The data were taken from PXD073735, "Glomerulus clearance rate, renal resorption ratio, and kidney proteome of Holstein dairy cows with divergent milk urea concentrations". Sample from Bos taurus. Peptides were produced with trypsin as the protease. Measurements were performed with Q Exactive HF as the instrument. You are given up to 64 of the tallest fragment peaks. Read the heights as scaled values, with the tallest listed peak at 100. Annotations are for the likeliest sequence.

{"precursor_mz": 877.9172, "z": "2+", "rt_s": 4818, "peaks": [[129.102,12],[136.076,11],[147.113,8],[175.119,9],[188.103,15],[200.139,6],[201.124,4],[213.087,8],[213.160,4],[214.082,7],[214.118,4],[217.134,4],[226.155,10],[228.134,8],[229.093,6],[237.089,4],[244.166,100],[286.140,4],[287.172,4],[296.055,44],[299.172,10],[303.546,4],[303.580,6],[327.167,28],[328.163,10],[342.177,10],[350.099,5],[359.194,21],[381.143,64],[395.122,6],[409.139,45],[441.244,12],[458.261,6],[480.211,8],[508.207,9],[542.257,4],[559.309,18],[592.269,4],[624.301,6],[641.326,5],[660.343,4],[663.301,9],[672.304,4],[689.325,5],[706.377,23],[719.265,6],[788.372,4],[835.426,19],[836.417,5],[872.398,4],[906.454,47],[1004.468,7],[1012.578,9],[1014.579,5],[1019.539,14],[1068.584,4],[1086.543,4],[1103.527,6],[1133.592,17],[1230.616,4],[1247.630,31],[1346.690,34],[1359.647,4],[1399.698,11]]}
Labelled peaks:
mz,ion
147.113,y1 +K
244.166,y2 +P
359.194,y3 +D
458.261,y4 +V
559.309,y5 +T
706.377,y6 +F
835.426,y7 +E
906.454,y8 +A
1019.539,y9 +L
1133.592,y10 +N
1247.630,y11 +N
1346.690,y12 +V
296.055,b3 +SGC[+47.9847]
409.139,b4 +I
508.207,b5 +V
129.102,y1-H2O
226.155,y2-H2O
719.265,b7-NH3
381.143,a4
480.211,a5
200.139,NL-CO internal
201.124,TV internal
213.087,DP internal
213.160,IV internal
214.118,VN internal
228.134,NL internal
229.093,NN internal
299.172,NLA internal
328.163,VNN internal
342.177,NNL internal
441.244,IVNN internal
Candidate sequences: {"SGC[+47.9847]IVNNLAEFTVDPK": "85%", "other": "15%"}
Modifications: trioxidation on C3 | Matched intensity: 74% | Backbone bonds with an ion: 13 of 15 | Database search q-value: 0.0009 | Source protein: Filamin B (FLNB, E1BKX7) | Taxon: Bos taurus